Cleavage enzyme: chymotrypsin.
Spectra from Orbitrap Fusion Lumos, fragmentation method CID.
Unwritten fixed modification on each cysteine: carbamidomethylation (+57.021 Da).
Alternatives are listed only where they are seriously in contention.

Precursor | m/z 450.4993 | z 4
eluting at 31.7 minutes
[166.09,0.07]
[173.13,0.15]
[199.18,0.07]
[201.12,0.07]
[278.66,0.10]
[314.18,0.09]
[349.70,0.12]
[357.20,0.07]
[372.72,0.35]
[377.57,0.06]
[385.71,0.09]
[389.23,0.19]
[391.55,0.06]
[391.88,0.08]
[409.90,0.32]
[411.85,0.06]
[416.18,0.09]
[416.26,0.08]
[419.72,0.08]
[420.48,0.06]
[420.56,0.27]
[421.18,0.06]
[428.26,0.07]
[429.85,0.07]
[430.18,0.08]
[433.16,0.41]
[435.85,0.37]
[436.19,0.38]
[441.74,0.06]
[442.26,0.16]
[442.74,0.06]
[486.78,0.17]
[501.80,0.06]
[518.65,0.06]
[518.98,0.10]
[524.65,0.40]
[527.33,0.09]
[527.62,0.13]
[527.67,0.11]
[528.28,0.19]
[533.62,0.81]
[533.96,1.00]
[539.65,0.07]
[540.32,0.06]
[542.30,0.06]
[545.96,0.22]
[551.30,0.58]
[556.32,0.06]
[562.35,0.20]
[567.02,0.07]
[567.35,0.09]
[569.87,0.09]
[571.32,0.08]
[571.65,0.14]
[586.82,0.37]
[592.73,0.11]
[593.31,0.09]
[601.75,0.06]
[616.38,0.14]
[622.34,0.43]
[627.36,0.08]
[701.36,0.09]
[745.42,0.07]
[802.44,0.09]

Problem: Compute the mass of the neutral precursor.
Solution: 1797.968 Da, where the mass equals 4 times (m/z − 1.00728).

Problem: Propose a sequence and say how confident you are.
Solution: SLRAQAAEIDEKRQAL, 0.99

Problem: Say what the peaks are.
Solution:
y14(3+) M+1 533.96
y14(3+) 533.62
y9(2+) 551.30
y11(2+) 622.34
y10(2+) 586.82
y6(2+) 372.72
b10(2+) 528.28
y8(2+) 486.78
a2 173.13
y15(3+) M+1 571.65
b7(2+) 349.70
b5(2+) 278.66
b6(2+) 314.18
y15(3+) 571.32
y10(3+) M+1 391.88
b6 627.36
b2 201.12
b4 428.26
b5 556.32
y10(3+) 391.55
y9-H2O(2+) 542.30